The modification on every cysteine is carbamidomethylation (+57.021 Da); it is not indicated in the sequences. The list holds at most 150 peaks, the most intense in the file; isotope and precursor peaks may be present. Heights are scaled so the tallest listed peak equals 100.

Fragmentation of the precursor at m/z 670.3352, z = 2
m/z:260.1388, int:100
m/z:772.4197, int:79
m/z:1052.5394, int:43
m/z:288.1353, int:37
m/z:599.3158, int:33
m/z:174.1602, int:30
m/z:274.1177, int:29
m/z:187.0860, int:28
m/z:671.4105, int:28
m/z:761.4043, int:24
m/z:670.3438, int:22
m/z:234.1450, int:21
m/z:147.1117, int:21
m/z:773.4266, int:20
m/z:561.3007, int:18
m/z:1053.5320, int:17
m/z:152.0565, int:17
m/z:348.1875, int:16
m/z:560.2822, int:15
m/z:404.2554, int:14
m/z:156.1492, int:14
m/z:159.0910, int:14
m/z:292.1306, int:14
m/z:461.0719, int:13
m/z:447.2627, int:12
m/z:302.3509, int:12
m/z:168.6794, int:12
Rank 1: TWGSFSLNVNSK
Reliability: 0.99
Molecular formula: C60H90N16O19; Bonds covered: 6 of 11; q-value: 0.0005; Order taken from the database: T1-W2, G3-L7
Ions assigned:
m/z 147.1117: y1
m/z 159.0910: immonium W
m/z 234.1450: y2
m/z 260.1388: a2
m/z 274.1177: internal-GSF-H2O
m/z 288.1353: b2
m/z 292.1306: internal-GSF
m/z 348.1875: y3
m/z 447.2627: y4
m/z 561.3007: y5
m/z 1052.5394: y10

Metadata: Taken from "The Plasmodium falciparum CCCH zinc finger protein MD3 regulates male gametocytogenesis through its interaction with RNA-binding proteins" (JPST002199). Sample conditions: organism: Plasmodium falciparum. The proteins underwent trypsin digestion. Fragmentation | HCD.